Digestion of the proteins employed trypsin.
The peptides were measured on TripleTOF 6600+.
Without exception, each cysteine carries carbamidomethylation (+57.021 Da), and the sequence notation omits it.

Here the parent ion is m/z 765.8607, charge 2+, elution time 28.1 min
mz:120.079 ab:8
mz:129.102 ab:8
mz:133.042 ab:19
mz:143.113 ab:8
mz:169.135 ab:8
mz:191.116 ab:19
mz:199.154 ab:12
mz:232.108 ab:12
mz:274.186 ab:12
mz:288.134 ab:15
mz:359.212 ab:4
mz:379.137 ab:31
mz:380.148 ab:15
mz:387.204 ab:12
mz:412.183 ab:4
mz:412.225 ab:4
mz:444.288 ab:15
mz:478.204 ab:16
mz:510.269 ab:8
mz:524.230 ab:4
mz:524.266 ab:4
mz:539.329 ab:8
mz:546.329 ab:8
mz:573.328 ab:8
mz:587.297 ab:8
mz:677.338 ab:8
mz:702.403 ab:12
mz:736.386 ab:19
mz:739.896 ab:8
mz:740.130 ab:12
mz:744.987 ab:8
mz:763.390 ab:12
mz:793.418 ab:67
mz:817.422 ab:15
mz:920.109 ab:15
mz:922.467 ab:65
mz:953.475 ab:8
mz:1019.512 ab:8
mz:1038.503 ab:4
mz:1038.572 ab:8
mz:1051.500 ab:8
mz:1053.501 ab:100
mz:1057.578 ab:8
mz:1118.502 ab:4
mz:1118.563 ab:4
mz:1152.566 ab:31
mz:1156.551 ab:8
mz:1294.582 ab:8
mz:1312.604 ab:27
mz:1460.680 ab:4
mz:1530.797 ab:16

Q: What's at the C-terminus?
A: It is arginine (R).

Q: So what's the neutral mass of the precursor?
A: 1529.707 Da, obtained as 2 × (m/z − 1.00728).

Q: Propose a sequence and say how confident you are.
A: AFCVMEGYEGLVR (99%)

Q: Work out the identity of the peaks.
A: 120.079 -> F immonium; 133.042 -> C(cam) immonium; 191.116 -> a2; 274.186 -> y2; 379.137 -> b3; 444.288 -> y4; 478.204 -> b4; 573.328 -> y5; 736.386 -> y6; 793.418 -> y7; 922.467 -> y8; 1053.501 -> y9; 1152.566 -> y10; 1294.582 -> y11-H2O; 1312.604 -> y11

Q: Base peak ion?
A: Identity of m/z 1053.501: y9 - the last 9 residues (MEGYEGLVR), charge 1+.

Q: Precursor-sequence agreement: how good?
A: Compared with the calculated m/z (765.8576), the error amounts to +4.0 ppm.

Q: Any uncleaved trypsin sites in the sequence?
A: The peptide contains none.